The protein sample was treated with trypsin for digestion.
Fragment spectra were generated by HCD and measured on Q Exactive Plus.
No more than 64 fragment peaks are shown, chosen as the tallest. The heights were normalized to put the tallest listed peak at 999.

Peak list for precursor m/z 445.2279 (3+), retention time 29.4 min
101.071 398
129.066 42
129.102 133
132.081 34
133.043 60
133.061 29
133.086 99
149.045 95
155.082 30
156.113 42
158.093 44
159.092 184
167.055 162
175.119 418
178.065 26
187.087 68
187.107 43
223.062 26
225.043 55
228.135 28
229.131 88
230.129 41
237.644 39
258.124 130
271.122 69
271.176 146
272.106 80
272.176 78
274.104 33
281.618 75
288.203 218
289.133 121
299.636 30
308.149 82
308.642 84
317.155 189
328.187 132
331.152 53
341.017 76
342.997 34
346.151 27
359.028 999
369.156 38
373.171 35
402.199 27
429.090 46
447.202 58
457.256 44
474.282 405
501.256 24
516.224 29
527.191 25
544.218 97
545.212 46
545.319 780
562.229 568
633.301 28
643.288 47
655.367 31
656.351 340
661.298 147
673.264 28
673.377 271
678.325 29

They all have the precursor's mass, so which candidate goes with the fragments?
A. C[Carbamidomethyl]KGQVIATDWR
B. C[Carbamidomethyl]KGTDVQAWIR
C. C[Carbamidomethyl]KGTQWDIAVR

B

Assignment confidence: very high, 99%
Assignments: 175.119 -> y1, 288.203 -> y2, 474.282 -> y3, 237.644 -> y3(2+), 545.319 -> y4, 673.377 -> y5, 289.133 -> b2, 346.151 -> b3, 447.202 -> b4, 562.229 -> b5, 281.618 -> b5(2+), 661.298 -> b6, 331.152 -> b6(2+), 158.093 -> y1-NH3, 271.176 -> y2-NH3, 457.256 -> y3-NH3, 229.131 -> y3-NH3(2+), 656.351 -> y5-NH3, 271.122 -> b2-H2O, 272.106 -> b2-NH3, 544.218 -> b5-H2O, 643.288 -> b6-H2O, 133.043 -> a1, 633.301 -> a6, 228.135 -> int(VQ), 230.129 -> int(AW-CO), 258.124 -> int(AW), 274.104 -> int(GTD), 373.171 -> int(GTDV), 402.199 -> int(KGTD), 101.071 -> immonium Q, 159.092 -> immonium W